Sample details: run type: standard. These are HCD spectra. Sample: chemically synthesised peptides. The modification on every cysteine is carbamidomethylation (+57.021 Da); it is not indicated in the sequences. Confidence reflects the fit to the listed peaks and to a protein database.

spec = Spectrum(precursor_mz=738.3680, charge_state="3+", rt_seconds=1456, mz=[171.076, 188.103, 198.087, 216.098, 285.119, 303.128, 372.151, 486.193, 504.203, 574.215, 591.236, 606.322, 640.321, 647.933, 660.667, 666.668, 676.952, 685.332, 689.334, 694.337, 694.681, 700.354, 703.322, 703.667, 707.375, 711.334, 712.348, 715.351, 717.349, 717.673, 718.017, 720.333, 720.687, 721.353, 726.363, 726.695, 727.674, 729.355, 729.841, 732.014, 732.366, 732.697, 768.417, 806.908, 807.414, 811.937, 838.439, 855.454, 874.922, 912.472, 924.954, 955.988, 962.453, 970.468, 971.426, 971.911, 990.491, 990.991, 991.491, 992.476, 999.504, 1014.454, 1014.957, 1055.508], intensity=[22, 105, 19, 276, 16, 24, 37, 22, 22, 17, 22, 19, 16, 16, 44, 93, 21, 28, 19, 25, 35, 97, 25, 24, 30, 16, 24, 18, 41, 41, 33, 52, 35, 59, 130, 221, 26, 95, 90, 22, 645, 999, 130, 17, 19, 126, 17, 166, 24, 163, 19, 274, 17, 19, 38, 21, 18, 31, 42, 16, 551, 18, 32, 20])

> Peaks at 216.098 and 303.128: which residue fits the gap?
A residue mass of 87.032, that of serine (S), matches the observed gap of 87.030.

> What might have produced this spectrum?
NTSSNSSPLNLKGSSEQLHGR 0.99

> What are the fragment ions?
732.697 (precursor-17^3) | 732.366 (precursor-18^3) | 999.504 (y19^2) | 216.098 (b2) | 955.988 (y18^2) | 855.454 (y16^2) | 912.472 (y17^2) | 768.417 (y14^2) | 811.937 (y15^2) | 188.103 (a2) | 700.354 (y20^3) | 729.355 (b15-17^2) | 666.668 (y19^3) | 991.491 (b19^2) | 372.151 (b4-18) | 990.991 (y19-17^2) | 685.332 (b14-18^2) | 694.337 (b14^2) | 303.128 (b3) | 486.193 (b5-18) | 591.236 (b6) | 504.203 (b5) | 606.322 (y11^2) | 970.468 (y9) | 198.087 (b2-18) | 990.491 (y19-18^2) | 574.215 (b6-17) | 285.119 (b3-18)